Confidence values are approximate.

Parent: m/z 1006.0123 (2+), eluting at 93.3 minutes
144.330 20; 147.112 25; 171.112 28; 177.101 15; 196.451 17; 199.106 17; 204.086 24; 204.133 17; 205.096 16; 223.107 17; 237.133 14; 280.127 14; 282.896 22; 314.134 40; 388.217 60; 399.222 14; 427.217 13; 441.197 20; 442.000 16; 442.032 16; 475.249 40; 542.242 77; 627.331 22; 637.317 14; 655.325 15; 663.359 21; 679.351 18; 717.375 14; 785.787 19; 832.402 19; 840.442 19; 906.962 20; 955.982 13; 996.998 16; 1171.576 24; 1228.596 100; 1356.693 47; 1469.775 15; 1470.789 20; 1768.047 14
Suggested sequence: TPDIDIKGPEIDIESPSGK 0.50; else TPDLDIKGPEIDIESPSGK 0.50
Precursor neutral mass: 2010.010 Da
Fragment matches under the best match:
144.330 20 [?]; 147.112 25 [y1]; 171.112 28 [a2]; 177.101 15 [?]; 196.451 17 [?]; 199.106 17 [b2]; 204.086 24 [?]; 204.133 17 [y2]; 205.096 16 [?]; 223.107 17 [?]; 237.133 14 [?]; 280.127 14 [?]; 282.896 22 [?]; 314.134 40 [b3]; 388.217 60 [y4]; 399.222 14 [a4]; 427.217 13 [b4]; 441.197 20 [int PDID]; 442.000 16 [?]; 442.032 16 [?]; 475.249 40 [y5]; 542.242 77 [b5]; 627.331 22 [a6]; 637.317 14 [b6-H2O]; 655.325 15 [b6]; 663.359 21 [?]; 679.351 18 [?]; 717.375 14 [y7]; 785.787 19 [?]; 832.402 19 [y8]; 840.442 19 [b8]; 906.962 20 [y17++]; 955.982 13 [?]; 996.998 16 [precursor-H2O++]; 1171.576 24 [y11]; 1228.596 100 [y12]; 1356.693 47 [y13]; 1469.775 15 [y14]; 1470.789 20 [y14 isotope]; 1768.047 14 [?]

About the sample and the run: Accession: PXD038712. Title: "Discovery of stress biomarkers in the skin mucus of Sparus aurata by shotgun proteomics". Source species: Sparus aurata. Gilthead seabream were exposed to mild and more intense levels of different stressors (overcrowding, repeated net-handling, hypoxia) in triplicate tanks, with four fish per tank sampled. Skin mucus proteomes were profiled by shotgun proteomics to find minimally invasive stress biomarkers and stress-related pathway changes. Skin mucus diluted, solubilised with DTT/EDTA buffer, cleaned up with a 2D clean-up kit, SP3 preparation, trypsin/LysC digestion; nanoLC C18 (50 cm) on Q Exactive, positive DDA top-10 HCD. Peptides were produced with trypsin as the protease. The instrument used was Q Exactive.